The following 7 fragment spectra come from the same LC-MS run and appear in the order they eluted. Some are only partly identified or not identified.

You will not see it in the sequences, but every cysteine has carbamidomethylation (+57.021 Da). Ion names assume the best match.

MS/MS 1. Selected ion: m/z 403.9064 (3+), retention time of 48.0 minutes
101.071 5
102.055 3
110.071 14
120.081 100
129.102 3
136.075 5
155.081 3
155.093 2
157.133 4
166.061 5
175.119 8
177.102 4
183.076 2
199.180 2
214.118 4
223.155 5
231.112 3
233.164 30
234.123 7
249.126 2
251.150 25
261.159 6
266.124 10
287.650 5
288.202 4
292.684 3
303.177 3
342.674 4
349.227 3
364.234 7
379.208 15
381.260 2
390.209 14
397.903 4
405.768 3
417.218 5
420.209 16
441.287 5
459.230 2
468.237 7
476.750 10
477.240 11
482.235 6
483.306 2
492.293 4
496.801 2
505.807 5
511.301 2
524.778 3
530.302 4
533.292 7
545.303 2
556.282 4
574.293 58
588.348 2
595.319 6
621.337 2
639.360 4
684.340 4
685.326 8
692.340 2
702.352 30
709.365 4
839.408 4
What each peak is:
175.119 y1 +R
292.684 y5 2+
349.227 y6 2+ +I
405.768 y7 2+ +L
441.287 y8 2+ +A
505.807 y9 2+ +E
496.801 y9-H2O 2+
183.076 b2-NH3
101.071 a1
397.903 prec-H2O 3+
102.055 imm. E
Proposed sequence: QAEALIGRPVR
Certainty: 90%
Next best: nothing close
Mods: none; Chemical formula: C52H92N18O15; Theoretical neutral mass: 1208.6990 Da; Cleavages seen: 6 of 10; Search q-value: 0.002
Likely co-fragmented peptide: FLLHQPSGGTR/3 at m/z 404.89, with b2 261.159, y4 390.209, y5 477.240, b4 511.301, y6 574.293, b5 639.360, y7 702.352, y8 839.408

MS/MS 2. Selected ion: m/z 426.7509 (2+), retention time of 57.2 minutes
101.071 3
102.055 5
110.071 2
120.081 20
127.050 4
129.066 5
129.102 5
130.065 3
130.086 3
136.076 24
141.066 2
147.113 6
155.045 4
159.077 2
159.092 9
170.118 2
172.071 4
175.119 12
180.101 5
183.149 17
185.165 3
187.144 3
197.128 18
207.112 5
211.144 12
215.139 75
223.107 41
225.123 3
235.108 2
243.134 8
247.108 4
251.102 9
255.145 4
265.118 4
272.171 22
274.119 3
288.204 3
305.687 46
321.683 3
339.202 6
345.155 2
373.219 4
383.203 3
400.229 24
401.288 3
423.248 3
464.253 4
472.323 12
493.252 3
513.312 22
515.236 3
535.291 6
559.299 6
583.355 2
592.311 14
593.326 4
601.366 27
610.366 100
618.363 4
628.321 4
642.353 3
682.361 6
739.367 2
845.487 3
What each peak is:
175.119 y1 +R
272.171 y2 +P
400.229 y3 +Q
513.312 y4 +L
610.366 y5 +P
305.687 y5 2+
243.134 b2 +EI
255.145 y2-NH3
383.203 y3-NH3
225.123 b2-H2O
102.055 a1
215.139 a2
183.149 internal-IP-CO
211.144 internal-IP
339.202 internal-PLQ
101.071 imm. Q
Proposed sequence: EIPLQPR
Certainty: 85%
Next best: nothing close
Mods: none; Chemical formula: C38H65N11O11; Theoretical neutral mass: 851.4865 Da; Cleavages seen: 5 of 6; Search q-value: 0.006

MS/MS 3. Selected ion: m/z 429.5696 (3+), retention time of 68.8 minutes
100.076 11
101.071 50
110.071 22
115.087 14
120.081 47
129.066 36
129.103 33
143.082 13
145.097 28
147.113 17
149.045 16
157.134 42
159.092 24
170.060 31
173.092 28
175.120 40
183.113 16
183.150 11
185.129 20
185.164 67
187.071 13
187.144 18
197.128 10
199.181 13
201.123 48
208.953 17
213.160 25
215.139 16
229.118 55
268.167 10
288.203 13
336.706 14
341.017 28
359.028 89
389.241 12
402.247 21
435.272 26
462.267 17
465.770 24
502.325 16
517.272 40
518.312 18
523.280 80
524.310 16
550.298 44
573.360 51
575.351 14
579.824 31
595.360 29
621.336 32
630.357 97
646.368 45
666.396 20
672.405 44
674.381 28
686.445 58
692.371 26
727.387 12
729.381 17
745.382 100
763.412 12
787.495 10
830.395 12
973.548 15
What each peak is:
175.120 y1 +R
575.351 y4 +RFP
465.770 y8 2+
523.280 y9 2+ +D
579.824 y10 2+ +I
129.066 b2 +GA
729.381 y6-NH3
101.071 a2
120.081 imm. F
Proposed sequence: GAIDALGNRFPR
Certainty: 85%
Next best: nothing close
Mods: none; Chemical formula: C56H91N19O16; Theoretical neutral mass: 1285.6891 Da; Cleavages seen: 5 of 11; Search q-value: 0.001
Likely co-fragmented peptide: AGGKPLAAADFLR/3 at m/z 429.58, with y2 288.203, y3 435.272, y4 550.298, b7 595.360, y5 621.336, b8 666.396, y6 692.371, y7 763.412, y9 973.548

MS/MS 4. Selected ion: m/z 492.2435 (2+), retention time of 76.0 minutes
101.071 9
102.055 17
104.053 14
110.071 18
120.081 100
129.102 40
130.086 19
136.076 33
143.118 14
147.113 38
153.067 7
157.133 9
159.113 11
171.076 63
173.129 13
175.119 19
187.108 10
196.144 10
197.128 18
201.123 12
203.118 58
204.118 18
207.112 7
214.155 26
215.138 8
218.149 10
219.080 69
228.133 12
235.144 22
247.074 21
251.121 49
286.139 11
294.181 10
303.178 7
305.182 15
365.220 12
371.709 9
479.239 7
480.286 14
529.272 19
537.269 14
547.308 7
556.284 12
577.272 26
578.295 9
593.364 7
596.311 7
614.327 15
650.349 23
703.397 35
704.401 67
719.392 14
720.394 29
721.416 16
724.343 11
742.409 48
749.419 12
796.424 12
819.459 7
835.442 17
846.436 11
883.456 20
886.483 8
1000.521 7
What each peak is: no assignments
Proposed sequence: unidentified
A peptide near this m/z would explain some peaks: DMVQNHVLGDFAK/3 at m/z 491.91, with y1 147.113, y2 218.149, b2 247.074, y3 365.220, y5 537.269, y6 650.349, y7 749.419, y8 886.483, y9 1000.521

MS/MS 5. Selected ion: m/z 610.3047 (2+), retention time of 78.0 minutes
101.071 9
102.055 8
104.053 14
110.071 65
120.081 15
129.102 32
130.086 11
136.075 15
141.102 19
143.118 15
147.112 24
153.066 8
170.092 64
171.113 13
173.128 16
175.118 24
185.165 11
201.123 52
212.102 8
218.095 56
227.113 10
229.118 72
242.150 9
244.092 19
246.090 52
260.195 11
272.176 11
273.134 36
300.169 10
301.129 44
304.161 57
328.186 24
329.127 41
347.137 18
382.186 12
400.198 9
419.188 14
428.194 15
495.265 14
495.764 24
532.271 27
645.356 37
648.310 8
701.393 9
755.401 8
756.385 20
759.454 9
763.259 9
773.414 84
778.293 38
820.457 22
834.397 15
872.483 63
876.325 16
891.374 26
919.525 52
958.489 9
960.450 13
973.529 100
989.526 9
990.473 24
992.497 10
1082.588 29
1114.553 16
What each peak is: no assignments
Proposed sequence: none found
A peptide near this m/z would explain some peaks: NMTVQILDER/2 at m/z 609.81, with y1 175.118, b2 246.090, y2 304.161, b3 347.137, y3 419.188, y4 532.271, y5 645.356, y6 773.414, y7 872.483, y8 973.529

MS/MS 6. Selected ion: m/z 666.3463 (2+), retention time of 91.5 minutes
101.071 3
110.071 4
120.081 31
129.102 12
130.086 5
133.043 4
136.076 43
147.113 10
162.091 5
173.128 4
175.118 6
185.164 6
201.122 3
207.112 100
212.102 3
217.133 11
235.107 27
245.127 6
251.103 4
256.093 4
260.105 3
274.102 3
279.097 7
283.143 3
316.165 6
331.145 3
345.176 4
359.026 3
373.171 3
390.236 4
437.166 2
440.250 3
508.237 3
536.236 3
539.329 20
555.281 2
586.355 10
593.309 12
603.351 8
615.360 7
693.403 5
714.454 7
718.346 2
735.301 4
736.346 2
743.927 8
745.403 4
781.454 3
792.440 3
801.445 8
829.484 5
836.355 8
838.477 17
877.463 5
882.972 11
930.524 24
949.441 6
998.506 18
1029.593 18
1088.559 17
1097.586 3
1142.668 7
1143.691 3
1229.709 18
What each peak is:
175.118 y1 +R
539.329 y5
781.454 y7 +IE
838.477 y8 +G
998.506 y9 +C
235.107 b2 +FS
316.165 b3-H2O
207.112 a2
331.145 internal-CGI
120.081 imm. F
133.043 imm. C(cam)
Proposed sequence: FSVCGIEPGPLR
Certainty: 85%
Next best: nothing close
Mods: only the fixed ones; Chemical formula: C59H94N16O17S; Theoretical neutral mass: 1330.6704 Da; Cleavages seen: 6 of 11; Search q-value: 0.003
Likely co-fragmented peptide: SFYDTGVSLVTDKPVSGVK/3 at m/z 667.02, with y1 147.113, y4 390.236, y6 586.355, y7 714.454, y9 930.524, y10 1029.593, y11 1142.668, y12 1229.709

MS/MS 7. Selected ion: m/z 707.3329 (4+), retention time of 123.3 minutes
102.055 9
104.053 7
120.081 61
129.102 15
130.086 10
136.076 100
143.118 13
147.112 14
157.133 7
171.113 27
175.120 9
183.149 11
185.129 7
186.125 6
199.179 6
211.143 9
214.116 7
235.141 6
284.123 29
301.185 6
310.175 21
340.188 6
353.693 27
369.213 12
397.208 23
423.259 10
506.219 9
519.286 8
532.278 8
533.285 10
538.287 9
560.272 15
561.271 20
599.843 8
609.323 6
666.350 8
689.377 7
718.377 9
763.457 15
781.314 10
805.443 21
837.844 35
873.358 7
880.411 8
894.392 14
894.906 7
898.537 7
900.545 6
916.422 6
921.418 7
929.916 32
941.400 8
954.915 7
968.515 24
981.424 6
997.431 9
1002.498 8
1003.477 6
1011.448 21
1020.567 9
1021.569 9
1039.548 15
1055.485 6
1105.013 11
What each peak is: no assignments
Proposed sequence: no peptide assigned

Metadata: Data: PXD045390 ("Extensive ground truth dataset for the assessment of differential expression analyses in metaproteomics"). Proteins were digested with trypsin. These are HCD spectra acquired on Orbitrap Exploris 480.